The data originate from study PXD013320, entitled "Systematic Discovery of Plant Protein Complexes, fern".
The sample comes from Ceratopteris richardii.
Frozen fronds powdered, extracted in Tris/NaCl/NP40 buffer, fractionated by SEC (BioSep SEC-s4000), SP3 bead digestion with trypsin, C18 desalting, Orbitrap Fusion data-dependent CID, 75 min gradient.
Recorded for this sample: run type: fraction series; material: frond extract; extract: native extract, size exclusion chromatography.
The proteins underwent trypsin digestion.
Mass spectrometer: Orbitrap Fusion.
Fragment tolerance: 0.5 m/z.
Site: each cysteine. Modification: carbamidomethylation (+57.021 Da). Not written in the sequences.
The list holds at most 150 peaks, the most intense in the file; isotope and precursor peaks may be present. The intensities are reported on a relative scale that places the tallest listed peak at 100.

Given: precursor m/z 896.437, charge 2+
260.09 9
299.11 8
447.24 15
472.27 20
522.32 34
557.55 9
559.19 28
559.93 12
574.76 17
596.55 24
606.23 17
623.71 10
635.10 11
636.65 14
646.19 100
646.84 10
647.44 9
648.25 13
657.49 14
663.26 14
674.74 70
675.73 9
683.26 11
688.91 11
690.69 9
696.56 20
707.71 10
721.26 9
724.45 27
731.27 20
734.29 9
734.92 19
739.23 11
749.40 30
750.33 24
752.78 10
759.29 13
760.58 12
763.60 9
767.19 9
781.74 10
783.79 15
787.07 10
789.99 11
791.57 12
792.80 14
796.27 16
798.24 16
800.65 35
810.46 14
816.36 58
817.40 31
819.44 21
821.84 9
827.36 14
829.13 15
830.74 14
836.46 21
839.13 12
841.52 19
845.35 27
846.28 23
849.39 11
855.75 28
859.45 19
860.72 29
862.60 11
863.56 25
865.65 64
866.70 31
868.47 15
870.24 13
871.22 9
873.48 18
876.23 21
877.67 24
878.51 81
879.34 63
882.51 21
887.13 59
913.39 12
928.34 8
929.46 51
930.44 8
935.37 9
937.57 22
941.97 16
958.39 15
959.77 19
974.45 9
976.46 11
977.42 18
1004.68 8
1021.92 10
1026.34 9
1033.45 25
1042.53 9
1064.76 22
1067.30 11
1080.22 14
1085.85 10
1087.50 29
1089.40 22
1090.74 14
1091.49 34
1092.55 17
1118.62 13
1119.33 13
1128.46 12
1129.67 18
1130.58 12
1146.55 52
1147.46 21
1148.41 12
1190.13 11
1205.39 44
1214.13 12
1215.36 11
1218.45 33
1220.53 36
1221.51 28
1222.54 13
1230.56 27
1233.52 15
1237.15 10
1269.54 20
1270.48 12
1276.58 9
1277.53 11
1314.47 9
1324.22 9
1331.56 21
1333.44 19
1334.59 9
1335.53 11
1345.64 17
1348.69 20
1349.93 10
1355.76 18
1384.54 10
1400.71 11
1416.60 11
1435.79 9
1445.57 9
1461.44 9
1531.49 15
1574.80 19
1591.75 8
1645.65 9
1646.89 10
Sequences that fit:
#1 AM[+15.9949]EVDTTVLGLSPEDAK (firm)
Modified residues: oxidation on M2 | Formula: C75H126N18O30S | Intensity explained: 23% | Backbone bonds with an ion: 9 of 16 | From protein: Glucose-1-phosphate adenylyltransferase (KP509_28G042900, A0A8T2RD98) | Residues: 283-299 | Measured neutral mass: 1790.859 Da
Marked peaks: b4+ 447.24; y5+ 559.19; y6+ 646.19; b6+ 663.26; y7+ 759.29; y8+ 816.36; y8+ isotope 817.40; b8-H2O+ 845.35; p-H2O++ 887.13; y9+ 929.46; y9+ isotope 930.44; b9-H2O+ 958.39; b9+ 976.46; b10+ 1033.45; b11-H2O+ 1128.46; y11+ 1129.67; y11+ isotope 1130.58; b11+ 1146.55; b11+ isotope 1147.46; y12+ 1230.56; b12+ 1233.52; y13+ 1345.64; b16+ 1645.65